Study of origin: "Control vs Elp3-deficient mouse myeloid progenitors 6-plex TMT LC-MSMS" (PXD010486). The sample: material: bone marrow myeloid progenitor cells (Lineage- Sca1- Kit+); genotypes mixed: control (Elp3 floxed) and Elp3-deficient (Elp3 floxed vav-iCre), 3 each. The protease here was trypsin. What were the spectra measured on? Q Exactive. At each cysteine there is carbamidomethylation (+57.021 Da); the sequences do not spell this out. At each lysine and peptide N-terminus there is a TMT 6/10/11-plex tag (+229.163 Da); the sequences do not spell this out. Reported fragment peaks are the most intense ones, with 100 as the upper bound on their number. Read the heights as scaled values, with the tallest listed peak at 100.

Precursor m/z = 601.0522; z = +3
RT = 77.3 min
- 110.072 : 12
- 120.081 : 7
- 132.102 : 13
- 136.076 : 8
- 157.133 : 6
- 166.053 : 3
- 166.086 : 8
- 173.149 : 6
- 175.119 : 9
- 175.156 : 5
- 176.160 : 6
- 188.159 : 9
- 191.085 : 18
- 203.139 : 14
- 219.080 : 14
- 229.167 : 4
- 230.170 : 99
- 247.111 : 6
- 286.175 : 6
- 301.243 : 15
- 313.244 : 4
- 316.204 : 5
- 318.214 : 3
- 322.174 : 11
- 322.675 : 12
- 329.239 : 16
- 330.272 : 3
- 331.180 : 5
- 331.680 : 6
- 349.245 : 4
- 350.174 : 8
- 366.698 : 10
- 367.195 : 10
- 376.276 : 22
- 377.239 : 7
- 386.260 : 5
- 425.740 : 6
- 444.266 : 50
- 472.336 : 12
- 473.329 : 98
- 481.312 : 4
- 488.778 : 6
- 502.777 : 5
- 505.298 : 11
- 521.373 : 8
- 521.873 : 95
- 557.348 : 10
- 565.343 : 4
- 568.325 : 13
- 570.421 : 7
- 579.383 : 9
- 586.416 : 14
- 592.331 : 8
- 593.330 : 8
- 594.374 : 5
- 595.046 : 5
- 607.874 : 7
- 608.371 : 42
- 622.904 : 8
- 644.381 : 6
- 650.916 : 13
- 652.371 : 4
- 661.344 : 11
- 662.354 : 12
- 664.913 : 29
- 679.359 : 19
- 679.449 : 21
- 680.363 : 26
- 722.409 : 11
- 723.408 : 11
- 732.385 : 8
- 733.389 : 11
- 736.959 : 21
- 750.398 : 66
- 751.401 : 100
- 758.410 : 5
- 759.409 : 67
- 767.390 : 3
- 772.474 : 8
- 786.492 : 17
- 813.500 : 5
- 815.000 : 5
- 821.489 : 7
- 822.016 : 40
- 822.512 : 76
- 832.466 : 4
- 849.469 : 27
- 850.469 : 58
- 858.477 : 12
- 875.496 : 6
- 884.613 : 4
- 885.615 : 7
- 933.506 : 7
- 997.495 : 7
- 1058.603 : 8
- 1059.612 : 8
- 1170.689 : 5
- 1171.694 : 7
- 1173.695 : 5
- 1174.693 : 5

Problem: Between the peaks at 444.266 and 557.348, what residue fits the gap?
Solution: The gap equals 113.082 and corresponds to leucine or isoleucine (L/I), which has a residue mass of 113.084.

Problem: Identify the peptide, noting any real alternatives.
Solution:
- VDISDVKIPK (firm, 99%)

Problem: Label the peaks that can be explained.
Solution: 230.170 whole tag; 473.329 y2; 521.873 y5²⁺; 759.409 b5; 444.266 b2; 608.371 b7²⁺; 664.913 b8²⁺; 376.276 y1; 679.449 y8²⁺; 736.959 y9²⁺; 329.239 b1; 301.243 a1; 586.416 y3; 472.336 y4²⁺; 858.477 b6; 557.348 b3; 579.383 y6²⁺; 622.904 y7²⁺; 570.421 VKI internal; 644.381 b4; 595.046 precursor-H2O³⁺

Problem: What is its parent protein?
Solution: Large ribosomal subunit protein eL6 (Rpl6, P47911), residues 209 to 218.

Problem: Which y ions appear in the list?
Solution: y1, y2, y3, y4, y5, y6, y7, y8 and y9.

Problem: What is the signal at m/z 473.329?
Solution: The peak at m/z 473.329 is y2: the last 2 residues (PK), charge 1+.

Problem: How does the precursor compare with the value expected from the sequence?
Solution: The calculated value is m/z 601.0516, and the resulting error is +1.0 ppm.